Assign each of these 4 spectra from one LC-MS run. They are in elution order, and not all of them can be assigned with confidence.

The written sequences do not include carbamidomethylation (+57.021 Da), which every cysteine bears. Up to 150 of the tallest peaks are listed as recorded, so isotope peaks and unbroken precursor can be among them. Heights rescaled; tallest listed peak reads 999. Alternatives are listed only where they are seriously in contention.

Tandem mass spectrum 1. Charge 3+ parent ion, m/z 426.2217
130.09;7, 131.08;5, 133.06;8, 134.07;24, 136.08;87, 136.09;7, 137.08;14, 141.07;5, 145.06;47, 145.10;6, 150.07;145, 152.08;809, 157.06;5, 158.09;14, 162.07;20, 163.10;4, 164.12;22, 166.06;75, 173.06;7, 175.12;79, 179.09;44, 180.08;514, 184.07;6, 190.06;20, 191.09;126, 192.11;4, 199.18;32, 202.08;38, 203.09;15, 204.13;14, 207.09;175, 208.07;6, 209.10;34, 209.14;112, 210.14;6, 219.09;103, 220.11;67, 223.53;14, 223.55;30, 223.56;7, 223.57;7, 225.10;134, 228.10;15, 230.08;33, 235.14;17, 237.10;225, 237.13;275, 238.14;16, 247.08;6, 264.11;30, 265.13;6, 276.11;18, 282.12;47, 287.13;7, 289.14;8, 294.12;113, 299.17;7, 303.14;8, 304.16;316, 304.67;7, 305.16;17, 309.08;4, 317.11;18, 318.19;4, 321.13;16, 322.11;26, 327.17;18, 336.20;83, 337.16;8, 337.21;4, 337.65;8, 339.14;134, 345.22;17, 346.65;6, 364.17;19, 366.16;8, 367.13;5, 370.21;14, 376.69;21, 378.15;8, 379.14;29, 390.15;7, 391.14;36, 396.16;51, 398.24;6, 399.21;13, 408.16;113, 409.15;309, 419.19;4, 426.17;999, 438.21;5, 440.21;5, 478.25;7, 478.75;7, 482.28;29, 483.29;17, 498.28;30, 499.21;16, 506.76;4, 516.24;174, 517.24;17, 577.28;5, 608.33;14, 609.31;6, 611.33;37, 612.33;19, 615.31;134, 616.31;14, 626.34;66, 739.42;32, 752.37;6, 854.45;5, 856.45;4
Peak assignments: 175.12 y1 | 345.22 y3 | 482.28 y4 | 611.33 y5 | 739.42 y6 | 370.21 y6^2+ | 854.45 y7 | 478.25 y8^2+ | 506.76 y9^2+ | 158.09 y1-NH3 | 235.14 a2 | 136.08 immonium Y | 137.08 immonium Y isotope | 478.75 y8^2+ isotope | 483.29 y4 isotope | 612.33 y5 isotope
Matches: {"VYGTDKEHGLR picked at isotope +2": "uncertain, 55%"}
Observed mass: 1275.643 Da (M+2 peak)

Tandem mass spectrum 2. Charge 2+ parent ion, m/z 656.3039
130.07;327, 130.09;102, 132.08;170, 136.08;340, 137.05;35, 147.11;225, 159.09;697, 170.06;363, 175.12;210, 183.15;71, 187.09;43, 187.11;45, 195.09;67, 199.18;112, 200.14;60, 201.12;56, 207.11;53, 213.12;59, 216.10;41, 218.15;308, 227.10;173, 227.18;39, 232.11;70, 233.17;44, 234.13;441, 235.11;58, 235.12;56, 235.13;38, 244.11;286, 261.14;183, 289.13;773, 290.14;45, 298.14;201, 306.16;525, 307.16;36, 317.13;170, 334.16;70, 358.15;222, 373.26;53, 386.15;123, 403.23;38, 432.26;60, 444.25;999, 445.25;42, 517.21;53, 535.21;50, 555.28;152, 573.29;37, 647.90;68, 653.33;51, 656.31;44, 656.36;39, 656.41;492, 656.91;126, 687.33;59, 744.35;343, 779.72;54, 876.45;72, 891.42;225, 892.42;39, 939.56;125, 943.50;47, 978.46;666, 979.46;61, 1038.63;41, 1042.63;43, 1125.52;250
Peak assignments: 147.11 y1 | 218.15 y2 | 444.25 y4 | 573.29 y5 | 687.33 y6 | 744.35 y7 | 891.42 y8 | 978.46 y9 | 1125.52 y10 | 334.16 b2 | 130.09 y1-NH3 | 200.14 y2-H2O | 201.12 y2-NH3 | 555.28 y5-H2O | 306.16 a2 | 207.11 internal-FS-CO | 227.10 internal-EP | 235.11 internal-FS | 298.14 internal-PEA | 159.09 immonium W | 307.16 a2 isotope | 445.25 y4 isotope | 892.42 y8 isotope | 979.46 y9 isotope
Matches: {"WFSFGNEPEAK": "secure, 99%"}
Modifications: none
Precursor mass error: +0.1 ppm
Observed mass: 1310.593 Da
Residues the ladder does not order: P8-E9

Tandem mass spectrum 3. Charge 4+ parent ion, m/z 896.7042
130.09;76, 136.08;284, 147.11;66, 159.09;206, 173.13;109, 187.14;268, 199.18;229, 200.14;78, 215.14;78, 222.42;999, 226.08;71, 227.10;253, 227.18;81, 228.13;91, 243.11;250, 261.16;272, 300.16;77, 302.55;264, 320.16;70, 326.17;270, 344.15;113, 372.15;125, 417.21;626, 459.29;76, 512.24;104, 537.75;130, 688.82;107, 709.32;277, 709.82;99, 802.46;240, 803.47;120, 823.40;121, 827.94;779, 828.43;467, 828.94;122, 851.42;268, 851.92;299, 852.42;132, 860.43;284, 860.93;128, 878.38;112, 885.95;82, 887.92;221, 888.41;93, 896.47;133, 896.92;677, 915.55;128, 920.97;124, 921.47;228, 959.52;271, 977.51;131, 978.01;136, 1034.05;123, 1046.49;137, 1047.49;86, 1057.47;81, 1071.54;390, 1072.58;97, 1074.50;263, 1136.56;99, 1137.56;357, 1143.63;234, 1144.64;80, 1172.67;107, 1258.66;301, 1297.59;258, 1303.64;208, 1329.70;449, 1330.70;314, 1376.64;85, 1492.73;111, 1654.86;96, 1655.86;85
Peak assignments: 147.11 y1 | 261.16 y2 | 459.29 y4 | 959.52 y8 | 1143.63 y10 | 1258.66 y11 | 1329.70 y12 | 1654.86 y15 | 827.94 y15^2+ | 920.97 y17^2+ | 977.51 y18^2+ | 1034.05 y19^2+ | 243.11 b2 | 372.15 b3 | 878.38 b8 | 1074.50 b10 | 537.75 b10^2+ | 709.32 b13^2+ | 130.09 y1-NH3 | 226.08 b2-NH3 | 1057.47 b10-NH3 | 1303.64 b25-H2O^2+ | 300.16 internal-LAD | 326.17 internal-PEV | 344.15 internal-LDD | 512.24 internal-PEVAD | 709.82 b13^2+ isotope | 828.43 y15^2+ isotope | 828.94 y15^2+ 2nd isotope | 921.47 y17^2+ isotope | 978.01 y18^2+ isotope | 1144.64 y10 isotope | 1330.70 y12 isotope | 1655.86 y15 isotope
Matches: {"NQEPHTNGPVLDDVLLADPEVADAIENEKVVNK picked at isotope +1": "secure, 99%"}
Modifications: none
Observed mass: 3582.788 Da (M+1 peak)
Residues the ladder does not order: N1-Q2, P4-G8, P9-V10, L11-D13, A17-D18, P19-V21, A24-I25, E26-K29

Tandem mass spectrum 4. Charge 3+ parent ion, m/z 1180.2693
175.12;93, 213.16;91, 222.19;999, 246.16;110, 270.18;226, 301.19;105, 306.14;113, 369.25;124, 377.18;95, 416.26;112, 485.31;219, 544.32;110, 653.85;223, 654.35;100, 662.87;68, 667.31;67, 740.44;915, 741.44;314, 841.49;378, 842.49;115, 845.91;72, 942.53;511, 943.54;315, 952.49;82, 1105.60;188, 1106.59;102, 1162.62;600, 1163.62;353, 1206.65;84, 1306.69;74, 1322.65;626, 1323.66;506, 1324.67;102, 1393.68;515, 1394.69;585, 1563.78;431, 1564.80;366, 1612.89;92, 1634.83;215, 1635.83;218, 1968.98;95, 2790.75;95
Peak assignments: 175.12 y1 | 246.16 y2 | 416.26 y4 | 544.32 y5 | 740.44 y7 | 841.49 y8 | 942.53 y9 | 1105.60 y10 | 1162.62 y11 | 1322.65 y12 | 1393.68 y13 | 1563.78 y15 | 1634.83 y16 | 213.16 b2 | 270.18 b3 | 369.25 b4 | 1206.65 b13-NH3 | 1306.69 b14-H2O | 741.44 y7 isotope | 842.49 y8 isotope | 943.54 y9 isotope | 1106.59 y10 isotope | 1163.62 y11 isotope | 1323.66 y12 isotope | 1324.67 y12 2nd isotope | 1394.69 y13 isotope | 1635.83 y16 isotope
Matches: {"LVGVIGPNSDATVTMIGNYAGLACGYTTPVQGIAR picked at isotope +2": "secure, 98%"}
Modifications: only the fixed ones
Observed mass: 3537.786 Da (M+2 peak)
Residues the ladder does not order: L1-V2, I5-Y19, G21-L22, P29-V30, G32-I33

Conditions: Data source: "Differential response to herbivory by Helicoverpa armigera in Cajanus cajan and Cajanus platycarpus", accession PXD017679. Organism of origin: Cajanus cajan. Cleavage enzyme: trypsin. Spectra were acquired on Q Exactive HF.